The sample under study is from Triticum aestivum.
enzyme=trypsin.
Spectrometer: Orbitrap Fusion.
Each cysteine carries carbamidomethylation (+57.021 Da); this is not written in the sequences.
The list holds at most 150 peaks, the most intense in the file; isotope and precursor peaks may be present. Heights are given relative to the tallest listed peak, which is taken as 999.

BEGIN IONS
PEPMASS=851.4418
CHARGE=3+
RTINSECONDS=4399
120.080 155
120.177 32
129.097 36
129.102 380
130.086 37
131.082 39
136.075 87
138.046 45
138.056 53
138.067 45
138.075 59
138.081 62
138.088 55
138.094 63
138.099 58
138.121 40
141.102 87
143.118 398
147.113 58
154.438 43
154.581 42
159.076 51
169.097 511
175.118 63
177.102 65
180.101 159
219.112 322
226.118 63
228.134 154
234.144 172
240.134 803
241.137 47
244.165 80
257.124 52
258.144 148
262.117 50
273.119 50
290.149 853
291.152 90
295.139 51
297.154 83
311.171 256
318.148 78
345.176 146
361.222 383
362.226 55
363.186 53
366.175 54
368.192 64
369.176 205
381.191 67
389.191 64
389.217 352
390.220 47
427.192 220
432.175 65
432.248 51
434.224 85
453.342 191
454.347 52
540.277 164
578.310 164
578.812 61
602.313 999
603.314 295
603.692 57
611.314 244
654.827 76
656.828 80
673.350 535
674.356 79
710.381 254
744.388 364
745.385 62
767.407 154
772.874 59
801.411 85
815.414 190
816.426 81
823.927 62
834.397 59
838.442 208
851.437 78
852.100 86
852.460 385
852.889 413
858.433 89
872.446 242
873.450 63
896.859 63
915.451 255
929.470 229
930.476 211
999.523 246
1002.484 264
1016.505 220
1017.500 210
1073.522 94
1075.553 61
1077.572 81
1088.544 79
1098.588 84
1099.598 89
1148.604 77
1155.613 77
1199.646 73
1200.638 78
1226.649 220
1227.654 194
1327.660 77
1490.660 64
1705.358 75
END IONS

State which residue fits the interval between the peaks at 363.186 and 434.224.
Observed 71.038, residue mass 71.037, matched to alanine (A).

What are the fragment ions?
y1+ +K at 147.113, y2+ +S at 234.144, y3+ +E at 363.186, y4+ +A at 434.224, y6+ +PA at 602.313, y7+ +A at 673.350, y8+ +A at 744.388, y10+ +GA at 872.446, y11+ +G at 929.470, y12+ +S at 1016.505, b2+ +FA at 219.112, b3+ +A at 290.149, b4+ +V at 389.217, b12+ at 999.523, b13+ +V at 1098.588, b14+ +G at 1155.613, b15+ +A at 1226.649, y1-H2O+ at 129.102, y1-NH3+ at 130.086, y3-H2O+ at 345.176, y16-H2O++ at 654.827, a4+ at 361.222, parent+++ at 851.437, int GAP at 226.118, int AVG at 228.134, int APA at 240.134, int GGAA at 257.124, int ASGG at 273.119, int GAPA at 297.154, int APAA at 311.171, int PAAE at 369.176, int PSGGGA at 427.192, Imm-F at 120.080, int APA isotope at 241.137, b3+ isotope at 291.152, a4+ isotope at 362.226, b4+ isotope at 390.220, y6+ isotope at 603.314, y7+ isotope at 674.356, y8+ isotope at 745.385, y10+ isotope at 873.450, y11+ isotope at 930.476, y12+ isotope at 1017.500, b13+ isotope at 1099.598, b15+ isotope at 1227.654

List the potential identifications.
1. FAAVPSGGGAIAVGAPAAASGGAAAPAAESK (confidence 0.99)